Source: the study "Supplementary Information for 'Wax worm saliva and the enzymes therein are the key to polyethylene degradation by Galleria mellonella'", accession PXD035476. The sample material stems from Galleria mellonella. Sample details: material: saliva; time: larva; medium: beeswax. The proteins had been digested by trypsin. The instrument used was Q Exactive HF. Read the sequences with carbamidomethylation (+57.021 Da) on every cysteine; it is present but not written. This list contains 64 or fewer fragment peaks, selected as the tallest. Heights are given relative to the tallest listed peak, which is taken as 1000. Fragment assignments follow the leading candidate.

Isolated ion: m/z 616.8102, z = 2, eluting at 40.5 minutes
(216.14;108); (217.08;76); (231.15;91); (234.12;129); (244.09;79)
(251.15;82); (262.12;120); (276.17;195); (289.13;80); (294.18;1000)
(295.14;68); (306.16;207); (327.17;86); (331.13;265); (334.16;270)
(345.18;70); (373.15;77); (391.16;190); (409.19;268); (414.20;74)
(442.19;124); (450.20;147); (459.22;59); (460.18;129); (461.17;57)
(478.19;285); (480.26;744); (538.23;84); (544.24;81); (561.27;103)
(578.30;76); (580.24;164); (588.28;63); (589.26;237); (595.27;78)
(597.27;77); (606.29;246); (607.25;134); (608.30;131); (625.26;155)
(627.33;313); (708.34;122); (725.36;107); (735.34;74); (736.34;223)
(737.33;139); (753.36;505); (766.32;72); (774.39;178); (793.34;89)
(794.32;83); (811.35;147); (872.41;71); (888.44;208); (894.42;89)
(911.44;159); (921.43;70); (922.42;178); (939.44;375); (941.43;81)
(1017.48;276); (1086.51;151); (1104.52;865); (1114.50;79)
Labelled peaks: {"y2+": 294.18, "y8+": 1104.52, "y3+": 480.26, "b6+": 753.36, "b7+": 939.44, "y4+": 627.33, "int SENF": 478.19, "y7+": 1017.48, "int FW": 334.16, "int NFF": 409.19, "int SEN": 331.13, "b5+": 606.29, "b5-NH3+": 589.26, "b6-NH3+": 736.34, "y6+": 888.44, "int FW-CO": 306.16, "y2-H2O+": 276.17, "int ENF": 391.16, "b7-NH3+": 922.42, "y5+": 774.39, "a7+": 911.44, "b8+": 1086.51, "parent-NH3++": 608.30, "int NF-CO": 234.12, "b4-NH3+": 442.19, "int NF": 262.12, "b2+": 216.14, "a6+": 725.36, "b3-H2O+": 327.17, "int ENFF": 538.23, "int EN": 244.09, "int NFFW": 595.27, "int ENF-H2O": 373.15, "int SE": 217.08, "a5+": 578.30, "b6-H2O+": 735.34, "b7-H2O+": 921.43, "b3+": 345.18, "int FF": 295.14, "b5-H2O+": 588.28, "b4+": 459.22}
Rank 1: KSENFFWFK 99%
Mods: none | Elemental formula: C62H81N13O14 | Precursor error: +2.6 ppm | Bonds covered: 8 of 8 | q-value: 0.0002 | Protein: Arylphorin-like (LOC113516215, A0ABM3N0F0) | Protein's organism: Galleria mellonella | Neutral mass: 1231.606 Da | Order taken from the database: none